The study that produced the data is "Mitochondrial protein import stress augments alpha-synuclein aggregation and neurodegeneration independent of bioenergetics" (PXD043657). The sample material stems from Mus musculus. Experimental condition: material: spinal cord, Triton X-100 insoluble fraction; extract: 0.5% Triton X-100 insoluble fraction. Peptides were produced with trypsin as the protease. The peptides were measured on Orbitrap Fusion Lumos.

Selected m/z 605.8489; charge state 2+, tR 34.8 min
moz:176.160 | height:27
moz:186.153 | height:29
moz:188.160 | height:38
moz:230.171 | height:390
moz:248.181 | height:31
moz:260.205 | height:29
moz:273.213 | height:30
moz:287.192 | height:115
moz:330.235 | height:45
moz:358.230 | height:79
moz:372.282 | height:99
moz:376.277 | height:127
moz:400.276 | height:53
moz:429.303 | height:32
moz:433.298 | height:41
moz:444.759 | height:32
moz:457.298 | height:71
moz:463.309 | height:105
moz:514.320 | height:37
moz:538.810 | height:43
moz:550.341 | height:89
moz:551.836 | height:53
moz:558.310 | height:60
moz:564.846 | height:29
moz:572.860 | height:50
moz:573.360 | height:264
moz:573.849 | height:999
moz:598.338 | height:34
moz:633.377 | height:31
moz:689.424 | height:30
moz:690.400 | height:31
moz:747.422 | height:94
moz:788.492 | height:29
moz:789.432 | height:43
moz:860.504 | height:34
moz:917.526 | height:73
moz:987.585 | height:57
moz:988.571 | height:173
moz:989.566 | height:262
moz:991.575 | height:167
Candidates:
* (+229.16)-GLGGM(+15.99)SSK(+229.16), firm
Modifications: a TMT 6/10/11-plex tag on the N-terminus, oxidation on M5 and a TMT 6/10/11-plex tag on K8
Formula: C45[13C]8H93N11[15N]2O16S
Calculated monoisotopic mass: 1209.6793 Da
Intensity explained: 57%
Protein: Protein-arginine deiminase type-2 (Padi2, Q08642)
Taxon: Mus musculus
Observed mass: 1209.683 Da
Order not shown by the fragments: none
Labelled peaks: 376.277 y1, 463.309 y2, 550.341 y3, 287.192 b1, 400.276 b2, 457.298 b3, 514.320 b4, 633.377 y4-CH4SO, 690.400 y5-CH4SO, 747.422 y6-CH4SO, 860.504 y7-CH4SO, 372.282 a2, 429.303 a3, 573.849 prec-CH4SO(2+), 230.171 cleaved tag